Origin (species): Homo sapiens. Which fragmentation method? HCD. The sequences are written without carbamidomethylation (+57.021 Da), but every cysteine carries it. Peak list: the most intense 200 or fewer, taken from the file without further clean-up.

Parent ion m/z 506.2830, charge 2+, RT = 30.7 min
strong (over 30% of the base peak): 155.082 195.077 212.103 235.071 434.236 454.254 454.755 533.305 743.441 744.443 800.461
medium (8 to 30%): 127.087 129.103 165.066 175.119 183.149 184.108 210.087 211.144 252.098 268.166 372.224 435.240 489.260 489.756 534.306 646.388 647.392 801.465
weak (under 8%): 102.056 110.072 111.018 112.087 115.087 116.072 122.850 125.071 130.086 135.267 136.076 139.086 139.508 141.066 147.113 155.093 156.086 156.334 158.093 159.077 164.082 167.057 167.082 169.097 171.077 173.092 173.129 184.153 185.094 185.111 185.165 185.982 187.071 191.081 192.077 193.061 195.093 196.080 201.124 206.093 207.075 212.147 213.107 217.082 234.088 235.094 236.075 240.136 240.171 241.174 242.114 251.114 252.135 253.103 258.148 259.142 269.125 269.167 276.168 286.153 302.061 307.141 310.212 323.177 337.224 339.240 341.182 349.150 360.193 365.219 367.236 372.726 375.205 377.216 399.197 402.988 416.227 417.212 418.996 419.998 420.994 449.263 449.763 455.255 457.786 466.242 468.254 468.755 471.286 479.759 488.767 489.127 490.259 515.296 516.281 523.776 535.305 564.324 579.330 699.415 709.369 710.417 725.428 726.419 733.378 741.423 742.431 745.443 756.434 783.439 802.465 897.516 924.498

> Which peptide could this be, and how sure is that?
NPGPIVGTTR
Confidence in the match: 99%
Next best: none

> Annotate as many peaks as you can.
743.441 (y7), 533.305 (y5), 434.236 (y4), 800.461 (y8), 212.103 (b2), 744.443 (y7 13C), 195.077 (b2-NH3), 155.082 (int(PG)), 183.149 (int(PI-CO)), 252.098 (b3-NH3), 646.388 (y6), 175.119 (y1), 801.465 (y8 13C), 534.306 (y5 13C), 211.144 (int(PI)), 372.224 (y7(2+)), 127.087 (int(PG-CO)), 435.240 (y4 13C), 184.108 (a2), 268.166 (int(GPI)), 647.392 (y6 13C), 449.263 (y9(2+)), 516.281 (y5-NH3), 372.726 (y7(2+) 13C), 251.114 (b3-H2O), 745.443 (y7 13C2), 726.419 (y7-NH3), 377.216 (y3), 802.465 (y8 13C2), 259.142 (y2-NH3), 158.093 (y1-NH3), 365.219 (int(PGPI)), 196.080 (b2-NH3 13C), 252.135 (int(PGP)), 310.212 (int(PIV)), 269.125 (b3), 276.168 (y2), 416.227 (y4-H2O), 449.763 (y9(2+) 13C), 783.439 (y8-NH3), 213.107 (b2 13C), 417.212 (y4-NH3), 141.066 (int(GT-H2O)), 725.428 (y7-H2O), 112.087 (imm(R-NH3)), 253.103 (b3-NH3 13C), 367.236 (int(GPIV)), 535.305 (y5 13C2), 349.150 (b4-NH3), 184.153 (int(PI-CO) 13C), 156.086 (int(PG) 13C), 185.111 (a2 13C), 515.296 (y5-H2O), 159.077 (int(GT)), 212.147 (int(PI) 13C), 897.516 (y9), 258.148 (y5-H2O(2+)), 269.167 (int(GPI) 13C)